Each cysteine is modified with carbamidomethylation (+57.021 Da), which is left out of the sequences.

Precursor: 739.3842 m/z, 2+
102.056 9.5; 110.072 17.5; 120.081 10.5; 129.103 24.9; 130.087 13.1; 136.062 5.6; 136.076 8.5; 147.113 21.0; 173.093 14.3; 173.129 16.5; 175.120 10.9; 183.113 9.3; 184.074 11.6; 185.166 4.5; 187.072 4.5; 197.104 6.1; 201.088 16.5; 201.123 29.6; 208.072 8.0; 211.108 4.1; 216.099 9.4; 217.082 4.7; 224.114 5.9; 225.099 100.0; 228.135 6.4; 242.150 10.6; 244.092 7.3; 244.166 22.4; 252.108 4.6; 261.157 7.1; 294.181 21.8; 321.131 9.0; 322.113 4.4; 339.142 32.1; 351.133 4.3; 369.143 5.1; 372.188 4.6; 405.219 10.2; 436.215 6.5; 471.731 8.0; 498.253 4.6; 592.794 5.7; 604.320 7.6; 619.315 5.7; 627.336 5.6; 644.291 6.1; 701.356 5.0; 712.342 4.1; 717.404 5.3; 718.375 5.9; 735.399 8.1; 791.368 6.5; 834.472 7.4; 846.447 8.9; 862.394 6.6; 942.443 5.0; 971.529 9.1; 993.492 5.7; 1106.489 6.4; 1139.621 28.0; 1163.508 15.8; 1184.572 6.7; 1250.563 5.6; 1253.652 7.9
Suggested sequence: SHNPAHVQALEFK
Posterior probability: 99%
PTMs: none; Theoretical neutral mass: 1476.7474 Da; Mass error: +4.4 ppm; Cleavages seen: 9 of 12; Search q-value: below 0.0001; From protein: Calponin-homology (CH) domain-containing protein (cpt-2, G5ECS9); Taxon: Caenorhabditis elegans; Neutral mass: 1476.754 Da; Stretches of unproven order: S1-H2, P4-A5, L10-E11
Marked peaks:
imm. E: 102.056
imm. H: 110.072
imm. F: 120.081
y1-H2O: 129.103
y1-NH3: 130.087
y1: 147.113
a2: 197.104
int(HN-CO): 224.114
b2: 225.099
int(VQ): 228.135
int(HN): 252.108
y2: 294.181
b3-H2O: 321.131
b3-NH3: 322.113
b3: 339.142
b8(2+): 436.215
b9(2+): 471.731
b11(2+): 592.794
int(PAHVQA): 604.320
y11(2+): 627.336
b6: 644.291
y6-NH3: 718.375
y6: 735.399
y7: 834.472
y8: 971.529
y10: 1139.621
b11: 1184.572

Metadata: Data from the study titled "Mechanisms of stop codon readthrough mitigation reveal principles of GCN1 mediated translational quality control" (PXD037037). Species listed for the study: Caenorhabditis elegans and Homo sapiens. Digestion: trypsin. Mass spectrometer Q Exactive HF, fragmentation HCD.